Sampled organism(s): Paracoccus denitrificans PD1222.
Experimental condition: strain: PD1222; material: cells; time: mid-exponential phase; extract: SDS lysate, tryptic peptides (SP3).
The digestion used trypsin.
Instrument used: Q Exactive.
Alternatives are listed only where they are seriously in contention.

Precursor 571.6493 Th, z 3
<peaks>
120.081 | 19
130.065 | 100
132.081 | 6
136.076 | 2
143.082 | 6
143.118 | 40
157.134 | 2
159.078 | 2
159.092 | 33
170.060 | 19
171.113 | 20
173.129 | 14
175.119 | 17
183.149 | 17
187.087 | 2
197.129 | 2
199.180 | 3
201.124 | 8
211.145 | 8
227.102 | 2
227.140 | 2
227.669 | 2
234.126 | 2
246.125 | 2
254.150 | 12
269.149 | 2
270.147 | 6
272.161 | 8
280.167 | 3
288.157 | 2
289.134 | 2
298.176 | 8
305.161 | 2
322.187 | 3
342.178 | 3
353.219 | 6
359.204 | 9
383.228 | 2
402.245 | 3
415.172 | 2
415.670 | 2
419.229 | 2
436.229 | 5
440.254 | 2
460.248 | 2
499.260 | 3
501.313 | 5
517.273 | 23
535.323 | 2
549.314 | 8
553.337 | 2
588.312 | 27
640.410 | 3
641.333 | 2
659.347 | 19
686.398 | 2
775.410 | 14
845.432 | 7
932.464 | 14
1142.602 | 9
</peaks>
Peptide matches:
- GITVSLPISWAAGTPSR | confident, 99%
Theoretical neutral mass: 1711.9257 Da; Precursor mass error: +0.2 ppm; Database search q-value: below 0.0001; Organism: Paracoccus denitrificans; Precursor neutral mass: 1711.926 Da
Peak annotations:
<peaks>
120.081 | 19 none
130.065 | 100 none
132.081 | 6 none
136.076 | 2 none
143.082 | 6 internal AA
143.118 | 40 a2
157.134 | 2 none
159.078 | 2 internal GT
159.092 | 33 immonium W
170.060 | 19 none
171.113 | 20 b2
173.129 | 14 internal TV-CO
175.119 | 17 y1
183.149 | 17 internal LP-CO
187.087 | 2 none
197.129 | 2 none
199.180 | 3 none
201.124 | 8 internal TV
211.145 | 8 internal LP
227.102 | 2 none
227.140 | 2 none
227.669 | 2 none
234.126 | 2 none
246.125 | 2 none
254.150 | 12 b3-H2O
269.149 | 2 none
270.147 | 6 internal TVS-H2O
272.161 | 8 b3
280.167 | 3 internal SLP-H2O
288.157 | 2 internal TVS
289.134 | 2 none
298.176 | 8 internal SLP
305.161 | 2 none
322.187 | 3 none
342.178 | 3 y3-NH3
353.219 | 6 b4-H2O
359.204 | 9 y3
383.228 | 2 none
402.245 | 3 none
415.172 | 2 none
415.670 | 2 none
419.229 | 2 none
436.229 | 5 none
440.254 | 2 b5-H2O
460.248 | 2 y4
499.260 | 3 y5-H2O
501.313 | 5 none
517.273 | 23 y5
535.323 | 2 none
549.314 | 8 none
553.337 | 2 b6-H2O
588.312 | 27 y6
640.410 | 3 none
641.333 | 2 y7-H2O
659.347 | 19 y7
686.398 | 2 none
775.410 | 14 none
845.432 | 7 y8
932.464 | 14 y9
1142.602 | 9 y11
</peaks>